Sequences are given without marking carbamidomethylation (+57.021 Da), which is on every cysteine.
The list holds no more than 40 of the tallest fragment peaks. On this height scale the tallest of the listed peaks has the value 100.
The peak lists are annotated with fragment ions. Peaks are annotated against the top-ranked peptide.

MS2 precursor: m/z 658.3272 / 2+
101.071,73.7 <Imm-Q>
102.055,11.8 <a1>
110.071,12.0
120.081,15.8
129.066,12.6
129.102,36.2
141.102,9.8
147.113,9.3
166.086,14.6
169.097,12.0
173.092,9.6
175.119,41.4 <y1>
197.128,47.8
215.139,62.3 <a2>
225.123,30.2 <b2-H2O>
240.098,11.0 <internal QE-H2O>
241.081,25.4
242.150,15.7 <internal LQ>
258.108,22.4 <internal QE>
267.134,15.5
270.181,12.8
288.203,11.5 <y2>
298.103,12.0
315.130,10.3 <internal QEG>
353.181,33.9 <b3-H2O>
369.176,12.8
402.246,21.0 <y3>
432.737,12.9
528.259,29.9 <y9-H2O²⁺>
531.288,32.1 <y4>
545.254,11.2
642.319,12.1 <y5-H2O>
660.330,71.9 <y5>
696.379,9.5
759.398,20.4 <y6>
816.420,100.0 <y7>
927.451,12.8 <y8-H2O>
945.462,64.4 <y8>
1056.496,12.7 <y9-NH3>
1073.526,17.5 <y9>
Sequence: ELQEGVEENIR
Confidence: 99%
Modified residues: none; Elemental formula: C54H90N16O22; Source protein: Putative aminohydrolase SsnA (ssnA, Q46812); Order not fixed by the main ion series: E1-L2

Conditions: The sample under study is from Escherichia coli. Enzyme: trypsin. Instrument used: Q Exactive. Fragmentation used: HCD.